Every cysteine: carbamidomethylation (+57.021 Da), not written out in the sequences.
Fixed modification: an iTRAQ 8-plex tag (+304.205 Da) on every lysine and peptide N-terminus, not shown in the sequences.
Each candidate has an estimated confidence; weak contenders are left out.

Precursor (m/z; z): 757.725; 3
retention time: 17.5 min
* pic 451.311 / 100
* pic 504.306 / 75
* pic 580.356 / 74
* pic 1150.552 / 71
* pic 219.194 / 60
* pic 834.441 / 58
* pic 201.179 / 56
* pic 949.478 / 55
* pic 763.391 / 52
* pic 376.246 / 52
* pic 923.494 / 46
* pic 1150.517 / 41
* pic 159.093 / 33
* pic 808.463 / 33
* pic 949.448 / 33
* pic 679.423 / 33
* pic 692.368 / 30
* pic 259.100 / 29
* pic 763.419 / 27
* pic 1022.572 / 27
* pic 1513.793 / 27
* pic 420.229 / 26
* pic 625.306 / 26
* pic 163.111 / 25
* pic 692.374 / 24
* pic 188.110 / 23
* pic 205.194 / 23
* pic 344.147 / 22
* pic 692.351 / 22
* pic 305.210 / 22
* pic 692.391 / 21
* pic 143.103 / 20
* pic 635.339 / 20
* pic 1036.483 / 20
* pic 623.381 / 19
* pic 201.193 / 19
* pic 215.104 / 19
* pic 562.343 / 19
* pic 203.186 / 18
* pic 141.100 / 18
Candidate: AQMGAADSNVVDEVEK
Posterior probability: 99%
Formula: C81[13C]14H159N25[15N]2O34S
Backbone bonds with an ion: 14 of 15
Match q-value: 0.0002
Neutral mass: 2270.153 Da
Fragment ions:
- y1+, 451.311
- y2+, 580.356
- y3+, 679.423
- y4+, 808.463
- y5+, 923.494
- y6+, 1022.572
- b1+, 376.246
- b2+, 504.306
- b3+, 635.339
- b4+, 692.368
- b5+, 763.419
- b6+, 834.441
- b7+, 949.478
- b9+, 1150.552
- y2-H2O+, 562.343
- int(VD), 215.104
- tag ion, 305.210

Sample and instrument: Source organism: Arachis hypogaea. Sample details: run type: fraction series; material: shell; extract: high-pH reversed-phase peptide fraction; itraq channels: mixed treatment conditions. The protease here was trypsin. Spectra from TripleTOF 5600.